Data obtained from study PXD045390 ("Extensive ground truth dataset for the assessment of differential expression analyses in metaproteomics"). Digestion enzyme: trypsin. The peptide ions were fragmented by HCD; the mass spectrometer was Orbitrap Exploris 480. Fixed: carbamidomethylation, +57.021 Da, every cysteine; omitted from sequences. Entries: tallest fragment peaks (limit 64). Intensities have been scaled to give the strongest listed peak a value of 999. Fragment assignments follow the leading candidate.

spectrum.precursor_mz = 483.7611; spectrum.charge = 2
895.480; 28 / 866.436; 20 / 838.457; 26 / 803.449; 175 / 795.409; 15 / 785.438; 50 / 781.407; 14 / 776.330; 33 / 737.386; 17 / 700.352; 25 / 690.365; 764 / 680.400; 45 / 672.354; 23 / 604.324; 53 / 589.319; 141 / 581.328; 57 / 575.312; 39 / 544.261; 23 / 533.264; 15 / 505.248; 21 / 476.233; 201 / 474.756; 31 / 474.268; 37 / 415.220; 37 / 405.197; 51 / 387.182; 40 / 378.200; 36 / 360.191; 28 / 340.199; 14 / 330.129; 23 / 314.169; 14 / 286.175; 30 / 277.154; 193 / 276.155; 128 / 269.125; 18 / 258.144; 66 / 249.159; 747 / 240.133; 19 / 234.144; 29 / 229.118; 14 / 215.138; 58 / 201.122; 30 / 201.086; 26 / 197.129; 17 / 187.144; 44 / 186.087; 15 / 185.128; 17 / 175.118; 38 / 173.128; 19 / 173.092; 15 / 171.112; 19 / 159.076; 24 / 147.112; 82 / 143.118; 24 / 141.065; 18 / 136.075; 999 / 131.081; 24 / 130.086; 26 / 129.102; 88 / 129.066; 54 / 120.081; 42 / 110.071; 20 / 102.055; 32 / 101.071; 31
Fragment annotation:
- Imm-E, 102.055
- y1-H2O, 129.102
- y1-NH3, 130.086
- Imm-Y, 136.075
- y1, 147.112
- AE-CO internal, 173.092
- LA internal, 185.128
- LT-CO internal, 187.144
- LT-H2O internal, 197.129
- AE internal, 201.086
- LT internal, 215.138
- a2, 249.159
- y2-H2O, 258.144
- y2, 276.155
- b2, 277.154
- TLA internal, 286.175
- LAE internal, 314.169
- AEE internal, 330.129
- b3-H2O, 360.191
- b3, 378.200
- y3, 405.197
- TLAE internal, 415.220
- prec-H2O(2+), 474.756
- y4, 476.233
- y5, 589.319
- y6-H2O, 672.354
- y6, 690.365
- y7-H2O, 785.438
- y7, 803.449
Rank 1: YLTLAEEK (confidence 0.99)
Modified residues: none
Chemical formula: C44H71N9O15
Calculated mass: 965.5070 Da
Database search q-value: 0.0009
From protein: Aldo-keto reductase (RL1556, Q1MJ09)
Precursor neutral mass: 965.508 Da